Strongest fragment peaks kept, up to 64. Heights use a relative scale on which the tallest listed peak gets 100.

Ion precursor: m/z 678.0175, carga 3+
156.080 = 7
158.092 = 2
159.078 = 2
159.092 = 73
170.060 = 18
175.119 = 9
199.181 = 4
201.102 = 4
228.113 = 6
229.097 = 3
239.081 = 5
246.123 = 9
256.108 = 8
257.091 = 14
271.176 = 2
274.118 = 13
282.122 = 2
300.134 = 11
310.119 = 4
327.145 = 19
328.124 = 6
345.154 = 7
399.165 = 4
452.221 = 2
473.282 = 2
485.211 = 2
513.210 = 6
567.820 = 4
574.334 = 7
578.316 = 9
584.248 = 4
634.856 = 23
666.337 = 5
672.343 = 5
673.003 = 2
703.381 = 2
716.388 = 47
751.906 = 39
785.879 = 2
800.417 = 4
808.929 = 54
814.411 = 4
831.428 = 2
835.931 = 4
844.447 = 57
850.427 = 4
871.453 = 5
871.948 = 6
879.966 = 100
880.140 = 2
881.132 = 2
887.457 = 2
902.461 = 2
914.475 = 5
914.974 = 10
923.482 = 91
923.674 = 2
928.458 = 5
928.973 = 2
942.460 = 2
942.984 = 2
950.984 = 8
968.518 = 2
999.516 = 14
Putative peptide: WSAANAYLRPAQETGQLR, probability 0.99
Theoretical neutral mass: 2031.0286 Da | Precursor error: +1.0 ppm | Explained intensity: 82% | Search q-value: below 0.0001 | Protein: Choline dehydrogenase (Pden_1896, A1B397) | Residues: 192-209 | Organism: Paracoccus denitrificans | Neutral mass: 2031.031 Da | Residues whose order the peaks leave open: Q12-E13, G15-L17
Fragment annotation:
158.092	y1-NH3
159.078	internal-SA
159.092	immonium W
175.119	y1
246.123	a2
256.108	b2-H2O
271.176	y2-NH3
274.118	b2
327.145	b3-H2O
345.154	b3
473.282	y4
513.210	b5-NH3
574.334	y5
578.316	y10^2+
584.248	b6-NH3
634.856	y11^2+
672.343	precursor-NH3^3+
716.388	y12^2+
751.906	y13^2+
800.417	y14-NH3^2+
808.929	y14^2+
814.411	y7-NH3
831.428	y7
835.931	y15-NH3^2+
844.447	y15^2+
871.453	y16-NH3^2+
871.948	y16-NH3^2+ isotope
879.966	y16^2+
902.461	y8
914.475	y17-H2O^2+
914.974	y17-NH3^2+
923.482	y17^2+
999.516	y9

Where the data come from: Source species: Paracoccus denitrificans SD1. Conditions of this sample: material: cells. Digestion was done with trypsin. Measured on Orbitrap Exploris 480 (HCD).